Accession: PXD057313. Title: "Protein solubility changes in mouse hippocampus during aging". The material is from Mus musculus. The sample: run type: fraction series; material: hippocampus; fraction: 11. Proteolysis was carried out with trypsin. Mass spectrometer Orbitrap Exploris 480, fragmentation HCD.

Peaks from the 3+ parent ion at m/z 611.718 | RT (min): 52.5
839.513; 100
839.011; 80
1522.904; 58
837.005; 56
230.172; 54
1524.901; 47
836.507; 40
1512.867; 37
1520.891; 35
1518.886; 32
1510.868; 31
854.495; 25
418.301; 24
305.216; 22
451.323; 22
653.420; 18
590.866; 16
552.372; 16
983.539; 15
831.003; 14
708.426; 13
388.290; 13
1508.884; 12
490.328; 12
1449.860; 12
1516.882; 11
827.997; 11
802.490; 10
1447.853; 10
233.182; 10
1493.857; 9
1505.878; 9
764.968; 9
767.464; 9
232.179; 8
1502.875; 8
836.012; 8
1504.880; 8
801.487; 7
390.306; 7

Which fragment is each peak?
451.323 y1, 552.372 y2, 653.420 y3, 767.464 y4, 854.495 y5, 983.539 y6, 708.426 y7²⁺, 418.301 b1, 490.328 b3²⁺, 590.866 b5²⁺, 390.306 a1, 305.216 tag ion

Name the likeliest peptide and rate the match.
[TMTpro]-LK[TMTpro]ESNTTK[TMTpro] (prob. 0.99)

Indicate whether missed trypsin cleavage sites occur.
Total missed: 1 (after K2).

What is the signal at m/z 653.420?
Identity of m/z 653.420: y3 - the last 3 residues (TTK), charge 1+.

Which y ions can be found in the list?
y1, y2, y3, y4, y5, y6 and y7.

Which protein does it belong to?
Nucleoprotein TPR (Tpr, F6ZDS4), residues 226 to 233.